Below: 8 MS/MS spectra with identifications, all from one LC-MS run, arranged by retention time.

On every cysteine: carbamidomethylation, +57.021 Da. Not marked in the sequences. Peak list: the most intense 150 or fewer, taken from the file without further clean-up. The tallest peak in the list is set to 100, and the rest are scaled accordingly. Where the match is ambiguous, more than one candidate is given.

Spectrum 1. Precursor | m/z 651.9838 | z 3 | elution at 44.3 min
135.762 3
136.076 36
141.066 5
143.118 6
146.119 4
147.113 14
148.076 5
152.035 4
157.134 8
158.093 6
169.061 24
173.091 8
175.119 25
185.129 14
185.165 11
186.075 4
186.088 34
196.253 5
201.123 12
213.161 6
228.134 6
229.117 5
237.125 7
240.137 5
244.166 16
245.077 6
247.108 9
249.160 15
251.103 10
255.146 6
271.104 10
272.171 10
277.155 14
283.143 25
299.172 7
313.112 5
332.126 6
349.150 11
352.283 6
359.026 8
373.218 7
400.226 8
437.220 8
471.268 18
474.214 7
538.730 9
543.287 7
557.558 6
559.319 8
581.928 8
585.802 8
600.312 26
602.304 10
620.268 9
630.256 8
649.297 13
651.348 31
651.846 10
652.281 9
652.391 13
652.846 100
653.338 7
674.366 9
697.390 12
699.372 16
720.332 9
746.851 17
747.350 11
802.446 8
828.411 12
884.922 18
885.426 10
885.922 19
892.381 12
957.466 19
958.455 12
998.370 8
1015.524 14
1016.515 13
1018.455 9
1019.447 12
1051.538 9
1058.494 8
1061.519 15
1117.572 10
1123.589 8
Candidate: GQYLDYEKEEVEAQPR (prob. 0.99)
What each peak is:
y1 +R	175.119
y2 +P	272.171
y3 +Q	400.226
y4 +A	471.268
y5 +E	600.312
y6 +V	699.372
y8 +EE	957.466
y9^2 +K	543.287
y12^2 +DYE	746.851
y14^2 +YL	884.922
b2 +GQ	186.088
b3 +Y	349.150
y2-NH3	255.146
b2-NH3	169.061
b3-NH3	332.126
a2	158.093
immonium Y	136.076
y12^2 13C	747.350
y14^2 13C	885.426
y14^2 13C2	885.922

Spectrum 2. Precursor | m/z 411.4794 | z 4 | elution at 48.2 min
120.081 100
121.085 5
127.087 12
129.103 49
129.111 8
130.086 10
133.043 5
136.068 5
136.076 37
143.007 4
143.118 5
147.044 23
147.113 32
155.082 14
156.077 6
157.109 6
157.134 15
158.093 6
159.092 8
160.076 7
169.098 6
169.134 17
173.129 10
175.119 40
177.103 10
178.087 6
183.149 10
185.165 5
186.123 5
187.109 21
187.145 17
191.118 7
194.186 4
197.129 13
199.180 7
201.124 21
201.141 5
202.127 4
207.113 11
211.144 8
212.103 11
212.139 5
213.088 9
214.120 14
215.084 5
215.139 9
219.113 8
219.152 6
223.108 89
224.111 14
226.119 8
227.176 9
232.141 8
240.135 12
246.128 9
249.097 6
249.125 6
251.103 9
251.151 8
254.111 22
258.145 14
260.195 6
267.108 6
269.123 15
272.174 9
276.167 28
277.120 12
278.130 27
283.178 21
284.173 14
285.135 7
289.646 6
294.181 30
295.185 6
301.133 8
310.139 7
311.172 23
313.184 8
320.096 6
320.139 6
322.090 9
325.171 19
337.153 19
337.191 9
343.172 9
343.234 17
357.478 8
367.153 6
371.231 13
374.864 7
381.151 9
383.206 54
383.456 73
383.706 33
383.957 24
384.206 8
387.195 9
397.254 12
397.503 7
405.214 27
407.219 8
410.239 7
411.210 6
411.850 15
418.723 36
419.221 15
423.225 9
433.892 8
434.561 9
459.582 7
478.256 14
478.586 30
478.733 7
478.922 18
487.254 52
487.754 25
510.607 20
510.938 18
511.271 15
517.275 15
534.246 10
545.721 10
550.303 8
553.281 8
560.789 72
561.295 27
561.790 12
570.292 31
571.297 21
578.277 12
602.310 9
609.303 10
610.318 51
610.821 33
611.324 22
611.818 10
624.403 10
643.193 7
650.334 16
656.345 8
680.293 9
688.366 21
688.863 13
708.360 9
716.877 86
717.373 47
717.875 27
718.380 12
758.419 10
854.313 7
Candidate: LPGGVVFHYRPGSTR (prob. 0.99)
What each peak is:
y1 +R	175.119
y2 +T	276.167
y5 +PGS	517.275
y6^2 +R	337.191
y7^2 +Y	418.723
y8^2 +H	487.254
y8^3	325.171
y9^2 +F	560.789
y10^2 +V	610.318
y10^3	407.219
y12^2 +GV	688.366
y13^2 +G	716.877
y13^3	478.256
y14^3 +P	510.607
y14^4	383.206
b2 +LP	211.144
y1-H2O	157.109
y1-NH3	158.093
y6-NH3	656.345
y8-NH3^2	478.733
y13-NH3^2	708.360
a2	183.149
int. PGG	212.103
int. GGV	214.120
int. PGGV	311.172
int. VFH	384.206
int. PGGVV	410.239
immonium F	120.081
immonium Y	136.076
immonium F 13C	121.085
y14^4 13C	383.456
y14^4 13C2	383.706
y14^4 13C3	383.957
y7^2 13C	419.221
y8^2 13C	487.754
y14^3 13C	510.938
y14^3 13C2	511.271
y9^2 13C	561.295
y10^2 13C	610.821
y10^2 13C2	611.324
y12^2 13C	688.863
y13^2 13C	717.373
y13^2 13C2	717.875
y13^2 13C3	718.380

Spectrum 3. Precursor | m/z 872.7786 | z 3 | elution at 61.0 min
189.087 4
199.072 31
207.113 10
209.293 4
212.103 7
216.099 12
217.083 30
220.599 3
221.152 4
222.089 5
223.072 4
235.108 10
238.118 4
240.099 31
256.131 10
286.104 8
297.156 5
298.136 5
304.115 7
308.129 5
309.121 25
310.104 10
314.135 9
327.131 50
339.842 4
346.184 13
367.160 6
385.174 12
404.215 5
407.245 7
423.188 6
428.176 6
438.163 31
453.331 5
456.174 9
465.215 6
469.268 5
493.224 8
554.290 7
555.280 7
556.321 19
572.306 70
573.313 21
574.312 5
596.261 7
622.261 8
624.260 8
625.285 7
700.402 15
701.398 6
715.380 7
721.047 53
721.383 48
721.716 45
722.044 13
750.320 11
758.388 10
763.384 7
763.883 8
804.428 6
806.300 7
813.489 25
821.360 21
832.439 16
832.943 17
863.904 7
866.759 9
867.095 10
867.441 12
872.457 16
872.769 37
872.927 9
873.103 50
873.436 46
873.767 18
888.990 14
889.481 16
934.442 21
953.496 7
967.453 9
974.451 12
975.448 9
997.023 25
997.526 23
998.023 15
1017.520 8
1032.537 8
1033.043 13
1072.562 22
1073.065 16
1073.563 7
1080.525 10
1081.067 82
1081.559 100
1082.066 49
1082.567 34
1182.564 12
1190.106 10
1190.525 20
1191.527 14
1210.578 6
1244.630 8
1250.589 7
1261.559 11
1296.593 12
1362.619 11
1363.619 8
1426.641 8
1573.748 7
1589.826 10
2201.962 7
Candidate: (pyro)-QQSEPASELGHSLNENVLKPAQEK (prob. 0.99)
What each peak is:
y3 +QEK	404.215
y5 +PA	572.306
y6 +K	700.402
y7 +L	813.489
y7^2	407.245
y15^2	832.439
y16^2 +L	888.990
y17^2 +E	953.496
y18^2 +S	997.023
y19^2 +A	1032.537
y20^2 +P	1081.067
b2 +(pyro)-QQ	240.099
b3 +S	327.131
b4 +E	456.174
b6 +PA	624.260
y5-H2O	554.290
y5-NH3	555.280
y14-NH3	1589.826
y20-NH3^2	1072.562
y23-NH3^2	1244.630
b2-H2O	222.089
b2-NH3	223.072
b3-H2O	309.121
b3-NH3	310.104
b4-H2O	438.163
a2	212.103
a4	428.176
p-H2O^3	866.759
p^3	872.769
int. SE-CO	189.087
int. SE-H2O	199.072
int. QS	216.099
int. SE	217.083
int. PAS-H2O	238.118
int. PAS	256.131
int. PAQ	297.156
int. SEP	314.135
int. SEPA	385.174
y5 13C	573.313
y5 13C2	574.312
y15^2 13C	832.943
p-H2O^3 13C	867.095
p^3 13C	873.103
p^3 13C2	873.436
p^3 13C3	873.767
y18^2 13C	997.526
y18^2 13C2	998.023
y19^2 13C	1033.043
y20-NH3^2 13C	1073.065
y20-NH3^2 13C2	1073.563
y20^2 13C	1081.559
y20^2 13C2	1082.066
y20^2 13C3	1082.567

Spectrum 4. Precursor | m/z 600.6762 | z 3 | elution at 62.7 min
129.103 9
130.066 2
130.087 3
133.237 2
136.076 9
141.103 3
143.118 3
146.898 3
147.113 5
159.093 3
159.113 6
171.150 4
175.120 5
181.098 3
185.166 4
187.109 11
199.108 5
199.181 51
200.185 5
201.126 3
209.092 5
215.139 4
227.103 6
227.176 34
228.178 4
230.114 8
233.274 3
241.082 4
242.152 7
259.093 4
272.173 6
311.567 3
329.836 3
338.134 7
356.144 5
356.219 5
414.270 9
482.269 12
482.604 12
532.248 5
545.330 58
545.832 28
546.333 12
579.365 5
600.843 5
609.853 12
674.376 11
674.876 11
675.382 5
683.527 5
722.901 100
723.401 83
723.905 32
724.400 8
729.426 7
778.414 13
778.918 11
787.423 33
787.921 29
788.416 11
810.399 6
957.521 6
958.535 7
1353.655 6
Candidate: LLEPEEPGLSRPPLPR (prob. 0.99)
What each peak is:
y1 +R	175.120
y2 +P	272.173
y5 +PPL	579.365
y10^2	545.330
y11^2 +E	609.853
y12^2 +E	674.376
y13^2 +P	722.901
y13^3	482.269
y14^2 +E	787.423
b2 +LL	227.176
b3 +E	356.219
y14-H2O^2	778.414
a2	199.181
int. EP-CO	199.108
int. LS	201.126
int. EP-H2O	209.092
int. EP	227.103
int. EE-H2O	241.082
int. EE	259.093
int. EPE-H2O	338.134
int. EPE	356.144
a2 13C	200.185
b2 13C	228.178
y13^3 13C	482.604
y10^2 13C	545.832
y10^2 13C2	546.333
y12^2 13C	674.876
y12^2 13C2	675.382
y13^2 13C	723.401
y13^2 13C2	723.905
y13^2 13C3	724.400
y14-H2O^2 13C	778.918
y14^2 13C	787.921
y14^2 13C2	788.416

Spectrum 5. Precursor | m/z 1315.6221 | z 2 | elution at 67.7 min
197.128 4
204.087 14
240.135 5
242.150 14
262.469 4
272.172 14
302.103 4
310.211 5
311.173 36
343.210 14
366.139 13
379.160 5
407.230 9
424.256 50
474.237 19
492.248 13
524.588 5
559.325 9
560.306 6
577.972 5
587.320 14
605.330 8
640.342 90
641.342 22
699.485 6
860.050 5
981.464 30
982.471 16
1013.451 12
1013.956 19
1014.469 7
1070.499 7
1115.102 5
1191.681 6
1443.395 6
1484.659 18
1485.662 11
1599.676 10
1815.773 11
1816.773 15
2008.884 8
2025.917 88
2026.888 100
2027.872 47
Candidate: GAIYSIPISEDGGGGSSTPEDPAEAPR (prob. 0.90)
What each peak is:
y2 +PR	272.172
y3 +A	343.210
y6 +PAE	640.342
y9 +PED	981.464
y16	1484.659
y17 +D	1599.676
y19 +SE	1815.773
y21 +PI	2025.917
y21^2	1013.451
b3 +GAI	242.150
b5 +YS	492.248
b6 +I	605.330
y21-NH3	2008.884
b5-H2O	474.237
b6-H2O	587.320
y6 13C	641.342
y9 13C	982.471
y21^2 13C	1013.956
y16 13C	1485.662
y19 13C	1816.773

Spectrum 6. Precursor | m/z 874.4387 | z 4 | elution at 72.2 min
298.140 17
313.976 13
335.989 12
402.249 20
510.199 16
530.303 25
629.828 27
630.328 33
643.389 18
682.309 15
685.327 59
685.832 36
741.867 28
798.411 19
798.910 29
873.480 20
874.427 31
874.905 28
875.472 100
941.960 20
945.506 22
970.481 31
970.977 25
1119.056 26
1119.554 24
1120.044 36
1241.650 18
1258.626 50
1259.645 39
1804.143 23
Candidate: RLPHNATTGYEELLSEAGPAEPTDSSGALQGGLR (prob. 0.90)
What each peak is:
y4	402.249
y5 +Q	530.303
y6 +L	643.389
y10	945.506
y13 +PTD	1258.626
y13^2	629.828
b12^2	685.327
b13^2 +L	741.867
b14^2 +L	798.411
b17^2 +SEA	941.960
b18^2 +G	970.481
b21^2 +PAE	1119.056
p^4	874.427
int. PAE	298.140
y13^2 13C	630.328
b12^2 13C	685.832
b14^2 13C	798.910
b18^2 13C	970.977
b21^2 13C	1119.554

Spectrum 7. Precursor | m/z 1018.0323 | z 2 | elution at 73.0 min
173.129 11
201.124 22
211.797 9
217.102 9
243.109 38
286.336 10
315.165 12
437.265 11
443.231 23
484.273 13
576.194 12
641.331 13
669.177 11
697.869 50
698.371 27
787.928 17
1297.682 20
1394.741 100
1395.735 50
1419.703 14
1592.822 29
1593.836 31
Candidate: SLNQPTPPPMPILSQSEAK (prob. 0.90)
What each peak is:
y12	1297.682
y13 +P	1394.741
y13^2	697.869
y15 +PT	1592.822
b2 +SL	201.124
b3 +N	315.165
b4 +Q	443.231
b6 +PT	641.331
y15-H2O^2	787.928
a2	173.129
int. NQ	243.109
y13^2 13C	698.371
y13 13C	1395.735
y15 13C	1593.836

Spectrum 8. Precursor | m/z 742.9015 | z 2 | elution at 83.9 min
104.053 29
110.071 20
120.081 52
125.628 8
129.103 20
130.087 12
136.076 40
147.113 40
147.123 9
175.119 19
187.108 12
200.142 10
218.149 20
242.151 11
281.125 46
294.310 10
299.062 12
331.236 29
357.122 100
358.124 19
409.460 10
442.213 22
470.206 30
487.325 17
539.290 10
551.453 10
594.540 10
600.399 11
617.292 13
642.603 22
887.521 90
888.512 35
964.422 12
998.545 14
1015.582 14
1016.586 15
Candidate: (pyro)-QNMLQGTEIGVLAK (prob. 0.99)
What each peak is:
y1 +K	147.113
y2 +A	218.149
y3 +L	331.236
y5 +GV	487.325
y6 +I	600.399
y9 +GTE	887.521
y10 +Q	1015.582
b3 +(pyro)-QNM	357.122
b4 +L	470.206
y1-H2O	129.103
y1-NH3	130.087
y2-H2O	200.142
y10-NH3	998.545
a4	442.213
int. LQ	242.151
immonium M	104.053
b3 13C	358.124
y10 13C	1016.586

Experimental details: Sample source (organism): Mus musculus. Conditions of this sample: material: brain tryptic digest; dose: 100 ng peptide injected. Proteolysis was carried out with trypsin. The instrument was Q Exactive, and the fragmentation method was HCD.